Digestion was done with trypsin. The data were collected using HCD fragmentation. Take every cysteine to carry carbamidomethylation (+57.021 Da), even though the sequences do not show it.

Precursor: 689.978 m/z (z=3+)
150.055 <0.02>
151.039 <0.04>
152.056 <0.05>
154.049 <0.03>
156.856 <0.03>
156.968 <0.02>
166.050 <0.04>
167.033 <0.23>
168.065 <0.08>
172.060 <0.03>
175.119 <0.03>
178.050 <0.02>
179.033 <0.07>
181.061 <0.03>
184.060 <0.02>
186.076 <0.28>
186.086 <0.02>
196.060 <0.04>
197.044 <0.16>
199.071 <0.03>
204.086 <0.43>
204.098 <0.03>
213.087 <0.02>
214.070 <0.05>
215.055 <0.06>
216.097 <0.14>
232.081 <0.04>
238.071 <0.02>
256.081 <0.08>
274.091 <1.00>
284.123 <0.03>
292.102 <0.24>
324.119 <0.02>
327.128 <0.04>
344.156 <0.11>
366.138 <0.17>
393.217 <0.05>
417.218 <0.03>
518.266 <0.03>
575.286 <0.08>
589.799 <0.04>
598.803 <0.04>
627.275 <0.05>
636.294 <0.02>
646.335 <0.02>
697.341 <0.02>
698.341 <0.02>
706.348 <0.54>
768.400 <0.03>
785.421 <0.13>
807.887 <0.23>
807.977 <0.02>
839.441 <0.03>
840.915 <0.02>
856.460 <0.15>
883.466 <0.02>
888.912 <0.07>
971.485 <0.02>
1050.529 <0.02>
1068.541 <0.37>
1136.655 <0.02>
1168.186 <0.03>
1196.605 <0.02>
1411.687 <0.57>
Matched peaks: 274.091 is NeuAc-H2O oxonium | 1411.687 is Y0 | 706.348 is Y0^2+ | 204.086 is HexNAc oxonium | 1068.541 is y11 | 186.076 is HexNAc-H2O oxonium | 292.102 is NeuAc oxonium | 807.887 is Y1^2+ | 366.138 is HexHexNAc oxonium | 856.460 is y9 | 216.097 is b2 | 785.421 is y8 | 344.156 is b3 | 575.286 is y6 | 168.065 is HexNAc-2H2O oxonium | 393.217 is y8^2+ | 627.275 is b6 | 327.128 is b3-17 | 598.803 is y12^2+ | 589.799 is y12-18^2+ | 175.119 is y1 | 518.266 is y5 | 768.400 is y8-17 | 417.218 is y4 | 199.071 is b2-17 | 839.441 is y9-17 | 284.123 is internal PDA | 1196.605 is y12 | 1050.529 is y11-18 | 186.086 is internal AN | 213.087 is internal PD | 971.485 is y10
ID: SQQPDAPLGTGANR with O-linked sugar of composition HexNAc1Hex1NeuAc1 (+656.228 Da); the site is not settled - good
Measured neutral mass: 2066.912 Da